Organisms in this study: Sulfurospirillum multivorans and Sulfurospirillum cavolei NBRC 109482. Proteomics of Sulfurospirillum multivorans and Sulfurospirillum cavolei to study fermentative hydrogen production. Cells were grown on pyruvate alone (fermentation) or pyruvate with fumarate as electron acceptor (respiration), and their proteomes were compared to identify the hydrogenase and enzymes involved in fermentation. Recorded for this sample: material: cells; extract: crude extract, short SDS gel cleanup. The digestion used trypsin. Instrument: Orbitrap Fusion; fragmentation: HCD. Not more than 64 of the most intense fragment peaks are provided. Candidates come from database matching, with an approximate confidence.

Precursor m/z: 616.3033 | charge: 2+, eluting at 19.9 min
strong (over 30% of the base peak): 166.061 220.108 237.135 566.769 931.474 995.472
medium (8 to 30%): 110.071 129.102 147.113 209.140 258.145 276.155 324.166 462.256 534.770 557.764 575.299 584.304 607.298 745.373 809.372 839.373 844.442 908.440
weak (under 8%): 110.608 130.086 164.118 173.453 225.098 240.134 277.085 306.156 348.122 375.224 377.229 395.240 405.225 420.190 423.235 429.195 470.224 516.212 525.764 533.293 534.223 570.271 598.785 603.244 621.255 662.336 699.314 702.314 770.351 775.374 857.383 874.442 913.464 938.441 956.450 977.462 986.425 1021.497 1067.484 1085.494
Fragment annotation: {"immonium H": 110.071, "y1-H2O": 129.102, "y1-NH3": 130.086, "y1": 147.113, "a2": 209.140, "int(HS)": 225.098, "b2": 237.135, "y2-H2O": 258.145, "y2": 276.155, "int(M(ox)E)": 277.085, "b3-H2O": 306.156, "b3": 324.166, "int(M(ox)EA)": 348.122, "y3": 375.224, "a4": 395.240, "b4-H2O": 405.225, "b8-H2O 2+": 420.190, "b4": 423.235, "b8 2+": 429.195, "y4": 462.256, "y5": 533.293, "y10-CH4SO 2+": 534.770, "y10-H2O 2+": 557.764, "y10 2+": 566.769, "b5": 570.271, "prec-CH4SO 2+": 584.304, "prec-H2O 2+": 607.298, "y6": 662.336, "b6": 699.314, "y7-CH4SO": 745.373, "b7": 770.351, "y7": 809.372, "b8-H2O": 839.373, "y8-CH4SO": 844.442, "b8": 857.383, "y8": 908.440, "y9-CH4SO": 931.474, "b9-H2O": 938.441, "b9": 956.450, "y9-H2O": 977.462, "y9": 995.472, "b10-CH4SO": 1021.497, "b10-H2O": 1067.484, "b10": 1085.494}
Candidate: VHSVM(ox)EASVEK
Est. probability: 99%
Alternative assignments: none found
Protein match: Pyruvate-ferredoxin/flavodoxin oxidoreductase (por, A0AA86AQI5)
Location: 898-908
Observed mass: 1230.592 Da
Residues whose order the peaks leave open: none